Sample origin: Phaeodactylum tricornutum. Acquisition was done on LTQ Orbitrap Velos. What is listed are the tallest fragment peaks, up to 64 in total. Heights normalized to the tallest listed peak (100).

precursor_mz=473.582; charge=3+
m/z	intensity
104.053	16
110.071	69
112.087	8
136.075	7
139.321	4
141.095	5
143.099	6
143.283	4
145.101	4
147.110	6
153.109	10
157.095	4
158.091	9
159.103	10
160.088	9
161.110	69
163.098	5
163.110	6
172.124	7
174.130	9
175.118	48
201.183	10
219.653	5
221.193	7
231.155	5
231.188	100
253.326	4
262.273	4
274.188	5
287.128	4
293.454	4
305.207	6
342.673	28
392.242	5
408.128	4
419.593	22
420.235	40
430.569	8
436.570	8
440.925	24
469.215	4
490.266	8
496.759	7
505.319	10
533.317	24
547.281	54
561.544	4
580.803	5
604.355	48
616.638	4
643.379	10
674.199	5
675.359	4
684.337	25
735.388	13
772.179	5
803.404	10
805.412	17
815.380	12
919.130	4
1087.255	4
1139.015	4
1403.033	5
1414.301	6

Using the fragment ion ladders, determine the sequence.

The precursor is at m/z 473.582, its charge is 3+, and its neutral mass is 1417.724 Da.

y fragments, read from the C-terminus, starting with one water and one proton (19.018):
y1 175.118: +156.100 = R
y(n) 490.266: +315.148 = residues not identified by this step
y(n) 547.281: +57.015 = G
y(n) 684.337: +137.056 = H
y(n) 815.380: +131.043 = M
From the final y ion to the full peptide (MH+): 603.35 = a gap that may be L/I + W, after taking off the terminal +304.21 (this step gives no order)

b series, read from the N-terminus, starting from a proton (1.007):
b1 420.235: +419.228 = D with the terminal +304.21
b2 533.317: +113.082 = L/I
b3 604.355: +71.038 = A
b4 735.388: +131.033 = M

Sequence with mass gaps: [iTRAQ8plex]-DLAMHG<315.148>R. Read L as L or I.

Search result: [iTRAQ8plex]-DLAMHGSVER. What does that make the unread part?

315.148: SVE, 315.143 by calculation
The whole peptide comes to 1417.729 Da, against 1417.724 measured.

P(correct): 99%
Assignments: {"M immonium": 104.053, "H immonium": 110.071, "R-NH3 immonium": 112.087, "y1-NH3": 158.091, "y1": 175.118, "y2-NH3": 287.128, "intact tag": 305.207, "y6(2+)": 342.673, "a1": 392.242, "b1": 420.235, "y4": 490.266, "a2": 505.319, "b2": 533.317, "y5": 547.281, "b3": 604.355, "y6": 684.337, "b4": 735.388, "y7": 815.380}